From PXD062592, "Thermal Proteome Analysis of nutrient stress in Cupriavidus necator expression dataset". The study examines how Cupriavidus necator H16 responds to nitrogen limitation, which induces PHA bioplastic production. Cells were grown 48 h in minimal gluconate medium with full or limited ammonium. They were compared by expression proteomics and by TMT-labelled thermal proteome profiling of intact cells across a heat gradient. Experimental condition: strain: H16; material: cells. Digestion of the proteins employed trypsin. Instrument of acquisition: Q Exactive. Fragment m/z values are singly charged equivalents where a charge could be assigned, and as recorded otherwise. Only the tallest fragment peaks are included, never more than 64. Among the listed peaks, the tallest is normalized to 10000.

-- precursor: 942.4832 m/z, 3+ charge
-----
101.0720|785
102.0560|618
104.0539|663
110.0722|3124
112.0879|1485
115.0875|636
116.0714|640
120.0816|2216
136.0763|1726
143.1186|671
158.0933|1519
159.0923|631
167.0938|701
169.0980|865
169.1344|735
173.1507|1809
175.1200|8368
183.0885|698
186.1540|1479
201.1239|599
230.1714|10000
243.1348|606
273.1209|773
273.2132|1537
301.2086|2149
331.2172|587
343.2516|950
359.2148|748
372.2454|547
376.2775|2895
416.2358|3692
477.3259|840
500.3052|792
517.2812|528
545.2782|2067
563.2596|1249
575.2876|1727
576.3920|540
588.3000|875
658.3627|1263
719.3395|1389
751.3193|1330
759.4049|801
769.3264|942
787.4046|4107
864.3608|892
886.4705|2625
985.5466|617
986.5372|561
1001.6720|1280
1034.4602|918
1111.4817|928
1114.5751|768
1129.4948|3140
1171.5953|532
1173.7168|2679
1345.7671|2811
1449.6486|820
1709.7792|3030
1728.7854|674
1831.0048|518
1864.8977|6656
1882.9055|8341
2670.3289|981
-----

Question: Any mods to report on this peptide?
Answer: Yes. Modification entry: a TMT 6/10/11-plex tag on the N-terminus, carbamidomethylation on C4 and a TMT 6/10/11-plex tag on K22.

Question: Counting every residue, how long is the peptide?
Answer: 22 amino acid residues.

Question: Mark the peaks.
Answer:
- y_1, 376.2775
- y_2, 477.3259
- y_3, 576.3920
- y_7, 1001.6720
- y_9, 1173.7168
- y_11, 1345.7671
- b_1, 359.2148
- b_3, 575.2876
- b_5, 864.3608
- b_7, 1034.4602
- b_14, 1709.7792
- y_16-H2O, 1831.0048
- a_1, 331.2172
- immonium E, 102.0560
- immonium R-NH3, 112.0879
- immonium F, 120.0816
- cleaved tag, 230.1714

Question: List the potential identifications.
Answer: [+229.1629]-ETDC[+57.0215]ELGLAFDGDGDRLGVVTK[+229.1629]
How sure: 0.99

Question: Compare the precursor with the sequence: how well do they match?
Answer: Calculation gives m/z 942.4846, hence an error of -1.4 ppm.

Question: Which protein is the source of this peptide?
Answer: Phosphomannomutase (manB1, Q0KAM1), residues 230 to 251 (shared; other genes: 1).

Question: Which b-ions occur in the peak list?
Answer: b1, b3, b5, b7 and b14.

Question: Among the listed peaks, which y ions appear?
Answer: y1, y2, y3, y7, y9 and y11.